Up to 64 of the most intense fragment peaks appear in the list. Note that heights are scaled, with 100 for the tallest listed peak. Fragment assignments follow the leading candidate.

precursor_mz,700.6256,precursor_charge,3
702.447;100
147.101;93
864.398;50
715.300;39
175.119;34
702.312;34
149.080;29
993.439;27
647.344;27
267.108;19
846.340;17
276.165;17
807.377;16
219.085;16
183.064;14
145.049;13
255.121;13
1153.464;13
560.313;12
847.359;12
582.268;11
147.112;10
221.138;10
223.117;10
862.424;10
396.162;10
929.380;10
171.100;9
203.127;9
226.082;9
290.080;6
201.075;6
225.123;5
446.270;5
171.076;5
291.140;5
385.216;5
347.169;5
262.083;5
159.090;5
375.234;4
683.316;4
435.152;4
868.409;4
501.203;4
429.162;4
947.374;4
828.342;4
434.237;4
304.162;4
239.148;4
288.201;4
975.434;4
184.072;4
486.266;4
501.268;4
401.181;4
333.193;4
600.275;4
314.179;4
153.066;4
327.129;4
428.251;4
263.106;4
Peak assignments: 175.119 (y1+ +R); 276.165 (y2+ +T); 375.234 (y3+ +V); 446.270 (y4+ +A); 560.313 (y5+ +N); 647.344 (y6+ +S); 807.377 (y7+ +C[Carbamidomethyl]); 864.398 (y8+ +G); 993.439 (y9+ +E); 1153.464 (y10+ +C[Carbamidomethyl]); 267.108 (b2+ +HE); 501.203 (b4+ +FS); 600.275 (b5+ +V); 715.300 (b6+ +D); 846.340 (b7+ +M); 847.359 (y8-NH3+); 975.434 (y9-H2O+); 396.162 (b3-H2O+); 582.268 (b5-H2O+); 828.342 (b7-H2O+); 929.380 (b8-H2O+); 262.083 (int TC[Carbamidomethyl]); 290.080 (int C[Carbamidomethyl]E)
Top candidate: HEFSVDMTC[Carbamidomethyl]EGC[Carbamidomethyl]SNAVTR
Est. probability: 99%
Modified residues: carbamidomethylation on C9 and carbamidomethylation on C12; Formula: C83H130N26O32S3; Calculated monoisotopic mass: 2098.8507 Da; Share of listed intensity explained: 42%; Bond coverage: 15 of 17; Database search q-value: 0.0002; Protein: Copper transport protein ATOX1 (ATOX1, A0A8D0IR62); Stretches of unproven order: H1-E2, F3-S4

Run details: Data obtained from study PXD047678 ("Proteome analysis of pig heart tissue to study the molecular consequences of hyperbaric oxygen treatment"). The sample was obtained from Sus scrofa domesticus. Recorded for this sample: material: heart tissue (left ventricle); treatment: control (normobaric ventilation); extract: Triton X-100 insoluble pellet (myofilaments). Cleavage enzyme: trypsin. Acquisition: HCD on Q Exactive.